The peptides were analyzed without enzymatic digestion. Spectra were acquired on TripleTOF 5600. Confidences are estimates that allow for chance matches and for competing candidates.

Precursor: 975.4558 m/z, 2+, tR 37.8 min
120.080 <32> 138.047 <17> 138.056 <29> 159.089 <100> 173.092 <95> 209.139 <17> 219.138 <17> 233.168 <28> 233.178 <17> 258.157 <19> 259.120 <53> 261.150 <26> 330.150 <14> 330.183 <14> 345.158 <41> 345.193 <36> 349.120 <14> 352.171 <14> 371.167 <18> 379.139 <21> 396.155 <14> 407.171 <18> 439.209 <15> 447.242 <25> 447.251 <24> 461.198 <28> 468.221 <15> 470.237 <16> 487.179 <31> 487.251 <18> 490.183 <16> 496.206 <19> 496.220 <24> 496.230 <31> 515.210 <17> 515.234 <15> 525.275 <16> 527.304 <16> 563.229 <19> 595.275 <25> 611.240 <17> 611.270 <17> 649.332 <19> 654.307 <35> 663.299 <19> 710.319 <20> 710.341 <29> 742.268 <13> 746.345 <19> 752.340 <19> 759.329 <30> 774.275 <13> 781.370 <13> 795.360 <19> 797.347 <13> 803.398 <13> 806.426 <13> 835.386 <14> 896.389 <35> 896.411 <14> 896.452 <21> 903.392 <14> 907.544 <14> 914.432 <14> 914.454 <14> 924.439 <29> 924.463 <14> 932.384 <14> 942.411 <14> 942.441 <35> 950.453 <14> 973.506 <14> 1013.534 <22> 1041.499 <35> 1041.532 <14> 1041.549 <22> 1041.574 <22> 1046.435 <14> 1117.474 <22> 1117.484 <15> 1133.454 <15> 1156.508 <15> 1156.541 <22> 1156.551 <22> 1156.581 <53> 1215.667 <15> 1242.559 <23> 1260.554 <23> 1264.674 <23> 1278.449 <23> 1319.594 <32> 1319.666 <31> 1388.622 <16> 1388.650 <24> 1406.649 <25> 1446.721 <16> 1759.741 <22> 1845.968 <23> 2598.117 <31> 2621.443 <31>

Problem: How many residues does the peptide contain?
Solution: Number of residues: 17.

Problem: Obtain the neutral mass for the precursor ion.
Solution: (m/z − 1.00728) × 2 = 1948.897 Da.

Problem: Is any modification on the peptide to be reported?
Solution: No, none to report.

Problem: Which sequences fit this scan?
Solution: FIWVDGSHVDYSNWAPG
Confidence in the match: secure, 99%

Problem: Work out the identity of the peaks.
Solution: imm F 120.080; imm W 159.089; y2 173.092; a2 233.168; b2 261.150; b3 447.242; y14(2+) 752.340; a8 914.454; b8-18 924.439; b8 942.441; b9 1041.499; b10 1156.541; b11 1319.594; b12-18 1388.622; b12 1406.649; b15-18 1759.741

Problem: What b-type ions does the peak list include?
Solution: b2, b3, b8, b9, b10, b11 and b12.

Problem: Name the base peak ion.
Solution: The signal at m/z 159.089 corresponds to imm W, namely the immonium ion of tryptophan.

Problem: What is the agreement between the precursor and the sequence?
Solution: Against the calculated m/z of 975.4445, the error is +11.6 ppm.